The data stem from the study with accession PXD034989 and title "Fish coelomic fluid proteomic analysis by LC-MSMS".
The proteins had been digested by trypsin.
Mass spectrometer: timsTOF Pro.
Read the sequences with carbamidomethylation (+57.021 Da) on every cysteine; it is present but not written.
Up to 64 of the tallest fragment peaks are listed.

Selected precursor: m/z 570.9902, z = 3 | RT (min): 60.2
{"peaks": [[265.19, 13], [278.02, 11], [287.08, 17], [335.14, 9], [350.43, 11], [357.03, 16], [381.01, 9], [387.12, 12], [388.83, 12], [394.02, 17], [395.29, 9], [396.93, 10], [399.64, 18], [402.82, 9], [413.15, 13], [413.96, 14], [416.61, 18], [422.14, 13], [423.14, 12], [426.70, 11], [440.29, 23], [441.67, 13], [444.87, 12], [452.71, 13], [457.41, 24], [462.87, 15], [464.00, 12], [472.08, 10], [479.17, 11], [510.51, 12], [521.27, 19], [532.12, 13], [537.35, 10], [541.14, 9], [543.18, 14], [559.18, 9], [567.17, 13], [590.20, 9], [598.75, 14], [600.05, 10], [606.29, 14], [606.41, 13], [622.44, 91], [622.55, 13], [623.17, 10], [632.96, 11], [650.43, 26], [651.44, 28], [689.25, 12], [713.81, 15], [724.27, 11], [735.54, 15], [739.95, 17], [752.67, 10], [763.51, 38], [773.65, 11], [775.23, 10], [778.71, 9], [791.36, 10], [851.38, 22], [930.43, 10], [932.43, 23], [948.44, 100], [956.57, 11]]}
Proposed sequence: RLAVPILPNSECTLK, probability 90%
Formula: C75H131N21O22S; Precursor mass error: -0.6 ppm; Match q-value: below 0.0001; Neutral mass: 1709.949 Da; Residues the ladder does not order: R1-V4, N9-E11, C12-K15
Fragment ions:
- b4, 440.29
- y4, 521.27
- b5, 537.35
- a6, 622.44
- b6, 650.43
- int PNSECT, 689.25
- b7, 763.51
- y7, 851.38
- y8-H2O, 930.43
- y8, 948.44